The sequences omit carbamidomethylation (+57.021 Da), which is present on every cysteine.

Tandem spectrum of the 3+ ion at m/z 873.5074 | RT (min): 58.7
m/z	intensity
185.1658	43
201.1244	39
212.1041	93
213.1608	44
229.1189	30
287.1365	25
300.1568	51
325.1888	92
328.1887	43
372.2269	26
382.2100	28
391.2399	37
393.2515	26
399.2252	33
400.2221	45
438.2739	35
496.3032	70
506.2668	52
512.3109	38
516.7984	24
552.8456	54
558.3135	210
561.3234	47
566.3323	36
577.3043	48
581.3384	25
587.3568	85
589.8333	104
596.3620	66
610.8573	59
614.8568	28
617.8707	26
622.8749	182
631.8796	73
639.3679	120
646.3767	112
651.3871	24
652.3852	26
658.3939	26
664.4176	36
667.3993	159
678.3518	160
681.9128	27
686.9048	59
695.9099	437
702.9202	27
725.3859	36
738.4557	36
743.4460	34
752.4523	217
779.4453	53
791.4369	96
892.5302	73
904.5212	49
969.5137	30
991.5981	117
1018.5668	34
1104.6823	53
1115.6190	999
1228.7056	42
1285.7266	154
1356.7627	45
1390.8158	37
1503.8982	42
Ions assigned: 1115.6190 [y10]; 695.9099 [b14(2+)]; 752.4523 [b15(2+)]; 558.3135 [y10(2+)]; 622.8749 [b12-18(2+)]; 678.3518 [y6]; 667.3993 [b13(2+)]; 1285.7266 [y12]; 991.5981 [b9]; 791.4369 [y7]; 212.1041 [PN internal]; 325.1888 [IPN internal]; 587.3568 [b11-18(2+)]; 892.5302 [b8]; 631.8796 [b12(2+)]; 496.3032 [b9(2+)]; 596.3620 [b11(2+)]; 686.9048 [b14-18(2+)]; 552.8456 [b10(2+)]; 1104.6823 [b10]; 779.4453 [b7]; 506.2668 [y4]; 300.1568 [LAD internal]; 904.5212 [y8]; 577.3043 [y5]; 1356.7627 [y13]; 213.1608 [IV internal]; 185.1658 [IV-28 internal]; 328.1887 [DIV internal]; 1228.7056 [y11]; 1503.8982 [b15]; 201.1244 [IS internal]; 391.2399 [y3]; 1390.8158 [b14]; 664.4176 [b6]; 438.2739 [IPNL internal]; 743.4460 [b15-18(2+)]; 1018.5668 [y9]; 399.2252 [ADIV internal]; 229.1189 [DI internal]; 614.8568 [y11(2+)]; 382.2100 [GIPN internal]; 658.3939 [b13-18(2+)]; 287.1365 [SAAG internal]
ID: KHTILADIVISAAGIPNLITADMIK [secure]
Mods: none | Molecular formula: C118H204N30O34S | Calculated monoisotopic mass: 2617.4877 Da | Error: +4.8 ppm | Species: Homo sapiens | Measured neutral mass: 2617.500 Da

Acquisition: Material from Homo sapiens was analysed. Proteolysis: trypsin. Spectra were acquired by HCD fragmentation.